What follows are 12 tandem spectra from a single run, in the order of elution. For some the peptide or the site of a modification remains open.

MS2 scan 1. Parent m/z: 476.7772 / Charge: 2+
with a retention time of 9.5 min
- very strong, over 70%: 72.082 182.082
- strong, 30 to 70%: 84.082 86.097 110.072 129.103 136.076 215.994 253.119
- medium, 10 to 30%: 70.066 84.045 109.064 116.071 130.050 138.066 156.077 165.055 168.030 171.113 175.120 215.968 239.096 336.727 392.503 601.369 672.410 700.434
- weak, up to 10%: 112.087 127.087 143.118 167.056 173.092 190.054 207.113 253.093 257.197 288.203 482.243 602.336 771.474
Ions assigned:
72.082 → imm(V)
84.082 → imm(K-NH3)
136.076 → imm(Y)
182.082 → y1
253.119 → y2
257.197 → b2
601.369 → b6
700.434 → b7
771.474 → b8
Likeliest peptide: KKTATAVAY
Confidence in the match: 85%
Other possibilities: n/a
Precursor error: +1.0 ppm
Residues whose order the peaks leave open: T3-A6

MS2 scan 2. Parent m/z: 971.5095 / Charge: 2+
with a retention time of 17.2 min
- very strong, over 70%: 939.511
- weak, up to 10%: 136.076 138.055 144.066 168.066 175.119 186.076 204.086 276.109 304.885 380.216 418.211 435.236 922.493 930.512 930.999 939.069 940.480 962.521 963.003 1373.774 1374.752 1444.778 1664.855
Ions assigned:
136.076 → imm(Y)
175.119 → y1
418.211 → y3-NH3
435.236 → y3
939.511 → precursor-CH4SO 2+
963.003 → precursor-NH3 2+
1373.774 → y13
1444.778 → y14
Likeliest peptide: GRM(ox)HAPGKGISQSALPYR
Confidence in the match: 60%
Other possibilities: n/a

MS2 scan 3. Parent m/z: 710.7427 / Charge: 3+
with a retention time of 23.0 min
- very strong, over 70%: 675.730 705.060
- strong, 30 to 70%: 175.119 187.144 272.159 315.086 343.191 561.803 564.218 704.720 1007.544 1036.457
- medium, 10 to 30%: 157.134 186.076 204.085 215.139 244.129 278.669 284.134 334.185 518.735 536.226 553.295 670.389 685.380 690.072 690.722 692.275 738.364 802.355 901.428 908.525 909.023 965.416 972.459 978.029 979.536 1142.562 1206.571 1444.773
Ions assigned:
278.669 → b6 2+
334.185 → b7-NH3 2+
705.060 → precursor-NH3 3+
908.525 → y16 2+
909.023 → y16 2+ isotope
Likeliest peptide: SARAGLQFPVGRIHRHLKS
Confidence in the match: 60%
Other possibilities: n/a

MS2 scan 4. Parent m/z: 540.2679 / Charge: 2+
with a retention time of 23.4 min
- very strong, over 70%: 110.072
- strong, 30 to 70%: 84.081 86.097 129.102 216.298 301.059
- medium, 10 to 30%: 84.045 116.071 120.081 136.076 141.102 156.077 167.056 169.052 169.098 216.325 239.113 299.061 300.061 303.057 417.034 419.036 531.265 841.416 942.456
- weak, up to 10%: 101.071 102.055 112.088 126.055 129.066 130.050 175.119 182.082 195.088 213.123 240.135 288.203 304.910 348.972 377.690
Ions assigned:
84.045 → imm(E-H2O)
86.097 → imm(L/I)
102.055 → imm(E)
110.072 → imm(H)
112.088 → imm(R-NH3)
120.081 → imm(F)
136.076 → imm(Y)
175.119 → y1
239.113 → b2
288.203 → y2
531.265 → precursor-H2O 2+
841.416 → y6
942.456 → y7
Likeliest peptide: HTFYNELR
Confidence in the match: 60%
Other possibilities: n/a

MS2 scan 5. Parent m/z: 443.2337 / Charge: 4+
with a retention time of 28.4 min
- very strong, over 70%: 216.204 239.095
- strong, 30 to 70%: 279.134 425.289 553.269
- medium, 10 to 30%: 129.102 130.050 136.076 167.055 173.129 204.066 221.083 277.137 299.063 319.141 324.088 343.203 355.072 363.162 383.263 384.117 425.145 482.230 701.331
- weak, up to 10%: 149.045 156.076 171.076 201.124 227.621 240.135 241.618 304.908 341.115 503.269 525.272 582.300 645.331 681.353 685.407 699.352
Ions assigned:
136.076 → imm(Y)
241.618 → b4 2+
277.137 → b5 2+
279.134 → y2
482.230 → b4
503.269 → b10 2+
525.272 → a5
553.269 → b5
645.331 → b13-H2O 2+
Likeliest peptide: GRMHAPGKGISQSALPY
Confidence in the match: 90%
Other possibilities: n/a
Precursor error: +0.8 ppm
Residues whose order the peaks leave open: G1-H4, P6-I10, S11-L15, P16-Y17

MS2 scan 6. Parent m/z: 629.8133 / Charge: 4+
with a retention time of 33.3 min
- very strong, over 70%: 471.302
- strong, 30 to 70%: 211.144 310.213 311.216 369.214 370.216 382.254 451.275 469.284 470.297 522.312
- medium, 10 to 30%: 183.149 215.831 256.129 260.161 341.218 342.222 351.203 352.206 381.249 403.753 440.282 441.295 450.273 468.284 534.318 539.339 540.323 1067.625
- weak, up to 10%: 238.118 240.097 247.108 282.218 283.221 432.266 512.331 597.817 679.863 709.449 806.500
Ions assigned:
240.097 → b2-NH3
403.753 → y7 2+
432.266 → y8 2+
522.312 → y4-NH3
539.339 → y4
597.817 → y11 2+
709.449 → y6
806.500 → y7
Likeliest peptide: QQMWISKQEYDESGPGIVHRK
Confidence in the match: 90%
Other possibilities: n/a
Precursor error: -1.5 ppm
Residues whose order the peaks leave open: Q1-Y10, D11-S13, G16-I17, V18-K21

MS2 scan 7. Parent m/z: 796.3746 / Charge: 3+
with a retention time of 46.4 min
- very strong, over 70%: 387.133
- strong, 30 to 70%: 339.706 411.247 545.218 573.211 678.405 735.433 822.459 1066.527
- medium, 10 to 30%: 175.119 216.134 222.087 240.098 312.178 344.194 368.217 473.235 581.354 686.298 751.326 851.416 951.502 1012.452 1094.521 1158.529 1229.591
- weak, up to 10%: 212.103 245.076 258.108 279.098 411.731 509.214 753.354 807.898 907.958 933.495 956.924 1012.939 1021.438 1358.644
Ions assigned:
175.119 → y1
212.103 → a2
216.134 → internal SK
222.087 → b2-H2O
240.098 → b2
245.076 → internal DE
258.108 → internal QE
279.098 → internal YD
312.178 → y2
339.706 → y6 2+
344.194 → internal SKQ
368.217 → y7 2+
387.133 → b3
411.247 → y3
411.731 → y8 2+
473.235 → internal SKQE
509.214 → b4-CH4SO
545.218 → a4
573.211 → b4
581.354 → y5
678.405 → y6
686.298 → b5
735.433 → y7
807.898 → y14 2+
822.459 → y8
851.416 → y15 2+
907.958 → y16 2+
933.495 → y9-H2O
951.502 → y9
1012.452 → b8-NH3
1066.527 → y10
1094.521 → b9-CH4SO
1158.529 → b9
1229.591 → y11
1358.644 → y12
Likeliest peptide: (pyro)-QQM(ox)WISKQEYDESGPGIVHR
Confidence in the match: 99%
Other possibilities: n/a
Precursor error: +0.3 ppm
Residues whose order the peaks leave open: Q1-Q2, K7-Q8, G16-I17

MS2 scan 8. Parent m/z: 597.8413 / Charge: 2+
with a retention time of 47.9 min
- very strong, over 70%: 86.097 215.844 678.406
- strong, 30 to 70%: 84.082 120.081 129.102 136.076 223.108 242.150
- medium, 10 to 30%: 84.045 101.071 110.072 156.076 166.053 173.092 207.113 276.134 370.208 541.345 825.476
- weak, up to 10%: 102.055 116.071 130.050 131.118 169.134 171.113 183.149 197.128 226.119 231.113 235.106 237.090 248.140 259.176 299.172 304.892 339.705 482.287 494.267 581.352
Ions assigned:
84.045 → imm(Q-NH3)
86.097 → imm(L/I)
101.071 → a2
110.072 → imm(H)
120.081 → imm(F)
156.076 → y1
169.134 → internal PV-CO
171.113 → internal GL
197.128 → internal PV
242.150 → b3
248.140 → internal QF-CO
276.134 → internal QF
299.172 → internal GLQ
339.705 → y6 2+
370.208 → b4
482.287 → y4
581.352 → y5
678.406 → y6
825.476 → y7
Likeliest peptide: AGLQFPVGRIH
Confidence in the match: 98%
Other possibilities: n/a
Precursor error: +0.9 ppm
Residues whose order the peaks leave open: A1-L3, G8-I10

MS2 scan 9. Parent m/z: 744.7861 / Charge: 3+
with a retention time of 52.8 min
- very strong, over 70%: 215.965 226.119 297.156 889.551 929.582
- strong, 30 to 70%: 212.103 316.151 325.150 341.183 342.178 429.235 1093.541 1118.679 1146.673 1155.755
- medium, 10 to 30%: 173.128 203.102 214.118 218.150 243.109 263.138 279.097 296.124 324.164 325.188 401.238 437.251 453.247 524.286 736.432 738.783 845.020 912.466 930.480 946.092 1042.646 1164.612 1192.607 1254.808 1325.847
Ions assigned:
214.118 → internal GGV
218.150 → y2
243.109 → b3
324.164 → b4-H2O
325.150 → b4-NH3
325.188 → internal LPN
342.178 → b4
437.251 → b5-H2O
453.247 → internal PNIQ
524.286 → internal PNIQA
738.783 → precursor-H2O 3+
889.551 → y16 2+
929.582 → y8
946.092 → y17 2+
1042.646 → y9
1155.755 → y10
1254.808 → y11
1325.847 → y12
Likeliest peptide: QGGVLPNIQAVLLPKKTEKKA
Confidence in the match: 90%
Other possibilities: n/a
Precursor error: -0.0 ppm
Residues whose order the peaks leave open: Q1-G3, P6-Q9, P14-K19, K20-A21

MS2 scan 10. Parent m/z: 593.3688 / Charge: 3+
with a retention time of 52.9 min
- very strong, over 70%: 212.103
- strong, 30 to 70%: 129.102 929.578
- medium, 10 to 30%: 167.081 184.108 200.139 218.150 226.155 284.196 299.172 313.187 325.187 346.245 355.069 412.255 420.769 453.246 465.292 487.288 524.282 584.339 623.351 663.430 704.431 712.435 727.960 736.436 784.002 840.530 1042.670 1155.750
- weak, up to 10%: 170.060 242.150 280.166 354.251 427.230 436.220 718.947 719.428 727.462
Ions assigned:
184.108 → a2
200.139 → y2-H2O
212.103 → b2
218.150 → y2
226.155 → internal PK
242.150 → internal IQ
284.196 → internal AVL
299.172 → internal QAV
313.187 → internal IQA
325.187 → b3
346.245 → y3
354.251 → internal PKK
412.255 → internal IQAV
427.230 → internal NIQA
436.220 → b4-NH3
453.246 → b4
465.292 → y8 2+
487.288 → internal KKTE
524.282 → b5
584.339 → internal PKKTE
623.351 → b6
663.430 → y12 2+
704.431 → y6
712.435 → internal PKKTEK
718.947 → y13-NH3 2+
727.462 → y13 2+
727.960 → y13 2+ isotope
736.436 → b7
784.002 → y14 2+
929.578 → y8
1042.670 → y9
1155.750 → y10
Likeliest peptide: PNIQAVLLPKKTEKKA
Confidence in the match: 99%
Other possibilities: n/a
Precursor error: +1.1 ppm
Residues whose order the peaks leave open: P1-N2, P9-K10, K11-E13, K15-A16

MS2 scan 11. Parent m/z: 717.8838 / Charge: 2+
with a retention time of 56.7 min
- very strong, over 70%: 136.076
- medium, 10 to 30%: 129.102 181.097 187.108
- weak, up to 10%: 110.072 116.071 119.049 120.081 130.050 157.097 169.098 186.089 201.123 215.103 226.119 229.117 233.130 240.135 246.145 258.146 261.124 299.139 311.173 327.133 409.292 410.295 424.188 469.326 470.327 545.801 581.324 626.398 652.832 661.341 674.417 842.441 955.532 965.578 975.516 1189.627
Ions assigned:
136.076 → imm(Y)
186.089 → internal AN
187.108 → a2
215.103 → b2
229.117 → y2-NH3
246.145 → y2
842.441 → b7
955.532 → b8
975.516 → y8-NH3
1189.627 → b10
Likeliest peptide: DVDIRKDLYANI
Confidence in the match: 55%
Other possibilities: n/a

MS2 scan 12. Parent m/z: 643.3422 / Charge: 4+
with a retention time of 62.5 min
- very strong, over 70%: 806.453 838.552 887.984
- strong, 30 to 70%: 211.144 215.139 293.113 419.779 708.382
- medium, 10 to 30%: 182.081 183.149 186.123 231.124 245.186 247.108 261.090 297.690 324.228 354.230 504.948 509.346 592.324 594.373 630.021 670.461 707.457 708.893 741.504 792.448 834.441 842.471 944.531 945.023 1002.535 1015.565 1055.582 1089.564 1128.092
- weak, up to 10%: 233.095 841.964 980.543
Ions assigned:
182.081 → y1
293.113 → y2-H2O
504.948 → b15 3+
592.324 → b17 3+
630.021 → b18 3+
806.453 → b16 2+
887.984 → b17 2+
944.531 → b18 2+
1015.565 → b20 2+
Likeliest peptide: LKKGNYAERVGAGAPVYLAAVMEY
Confidence in the match: 90%
Other possibilities: n/a
Precursor error: +1.3 ppm
Residues whose order the peaks leave open: L1-P15, V21-E23

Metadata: The sample was sourced from Hermetia illucens. Sample details: material: whole larvae; time: fifth-instar larvae, 24 h after challenge; treatment: untreated control; extract: 8 M urea lysate, ultrafiltration filtrate (peptides). No protease was used to prepare these peptides. Run on Q Exactive HF-X, fragmented with HCD.